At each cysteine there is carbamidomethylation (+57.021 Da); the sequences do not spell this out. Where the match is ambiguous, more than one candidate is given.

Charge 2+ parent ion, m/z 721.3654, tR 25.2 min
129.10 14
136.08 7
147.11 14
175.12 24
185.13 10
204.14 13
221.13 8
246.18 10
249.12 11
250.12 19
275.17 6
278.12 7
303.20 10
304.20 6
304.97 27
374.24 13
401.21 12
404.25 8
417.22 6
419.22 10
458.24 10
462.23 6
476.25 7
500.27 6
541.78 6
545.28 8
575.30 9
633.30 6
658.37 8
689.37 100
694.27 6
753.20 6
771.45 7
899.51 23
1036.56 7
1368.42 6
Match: NYQHQLLQQNR, probability 0.99
Molecular formula: C61H96N22O19 | Theoretical neutral mass: 1440.7222 Da | Explained intensity: 26% | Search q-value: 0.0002 | Observed mass: 1440.716 Da | Residues whose order the peaks leave open: N1-Y2, Q9-N10
Annotated peaks:
| m/z | ion |
|---|---|
| 175.12 | y_1 |
| 899.51 | y_7 |
| 250.12 | a_2 |
| 658.37 | y_5 |
| 545.28 | y_4 |
| 771.45 | y_6 |
| 1036.56 | y_8 |
| 136.08 | immonium Y |
| 278.12 | b_2 |
| 417.22 | y_3 |

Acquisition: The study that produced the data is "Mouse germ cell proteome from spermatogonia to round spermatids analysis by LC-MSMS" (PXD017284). The sample is from Mus musculus. Conditions of this sample: material: male germ cells; fraction: fraction 4. Cleavage enzyme: trypsin. The mass spectrometer used was Q Exactive HF, with HCD as the fragmentation method.